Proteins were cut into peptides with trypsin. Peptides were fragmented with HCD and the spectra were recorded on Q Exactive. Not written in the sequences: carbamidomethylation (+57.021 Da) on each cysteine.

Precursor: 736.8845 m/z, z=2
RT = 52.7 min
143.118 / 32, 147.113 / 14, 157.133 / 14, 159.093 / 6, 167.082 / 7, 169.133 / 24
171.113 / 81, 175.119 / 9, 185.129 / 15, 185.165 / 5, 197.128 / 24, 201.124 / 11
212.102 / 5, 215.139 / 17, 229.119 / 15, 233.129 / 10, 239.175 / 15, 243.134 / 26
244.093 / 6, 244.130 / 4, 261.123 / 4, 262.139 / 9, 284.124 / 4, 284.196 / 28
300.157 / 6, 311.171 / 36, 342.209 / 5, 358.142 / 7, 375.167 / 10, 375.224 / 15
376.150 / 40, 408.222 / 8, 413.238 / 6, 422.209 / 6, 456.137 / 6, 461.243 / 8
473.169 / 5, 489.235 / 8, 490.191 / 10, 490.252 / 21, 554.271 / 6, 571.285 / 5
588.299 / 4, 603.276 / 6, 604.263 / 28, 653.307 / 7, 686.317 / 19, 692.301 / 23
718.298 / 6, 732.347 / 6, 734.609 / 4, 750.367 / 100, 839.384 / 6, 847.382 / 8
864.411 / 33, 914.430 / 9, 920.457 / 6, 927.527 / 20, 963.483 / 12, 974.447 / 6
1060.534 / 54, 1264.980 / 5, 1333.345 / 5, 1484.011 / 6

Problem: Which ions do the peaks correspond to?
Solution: y1 +K at 147.113 | y2 +D at 262.139 | y3 +L at 375.224 | y4 +D at 490.252 | y5 +Y at 653.307 | y6 +P at 750.367 | y7 +N at 864.411 | y8 +V at 963.483 | y9 +P at 1060.534 | b2 +VA at 171.113 | b3 +L at 284.196 | b4 +E at 413.238 | y2-H2O at 244.130 | y6-H2O at 732.347 | y7-NH3 at 847.382 | a2 at 143.118 | AL-CO internal at 157.133 | PV-CO internal at 169.133 | AL internal at 185.129 | PV internal at 197.128 | DL-CO internal at 201.124 | NP internal at 212.102 | LE-CO internal at 215.139 | DL internal at 229.119 | PY-CO internal at 233.129 | LE internal at 243.134 | PY internal at 261.123 | PVN internal at 311.171 | NPY internal at 375.167 | PYD internal at 376.150 | PVNP internal at 408.222 | PYDL internal at 489.235 | NPYD internal at 490.191 | PVNPY internal at 571.285 | PYDLD internal at 604.263 | PVNPYD internal at 686.317

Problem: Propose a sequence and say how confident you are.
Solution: VALEPVNPYDLDK, probability 0.99

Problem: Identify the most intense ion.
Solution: At m/z 750.367: y6, corresponding to the last 6 residues (PYDLDK), charge 1+.

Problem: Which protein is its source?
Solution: Elongation factor 2 (MMYC01_207782, A0A175VW71), residues 612 to 624; it is shared, with other genes numbering 1.

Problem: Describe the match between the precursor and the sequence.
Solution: From the calculated m/z, 736.8852, an error of -1.0 ppm follows.

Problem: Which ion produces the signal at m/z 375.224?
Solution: The ion observed at m/z 375.224 is y3. It represents the last 3 residues (LDK), charge 1+.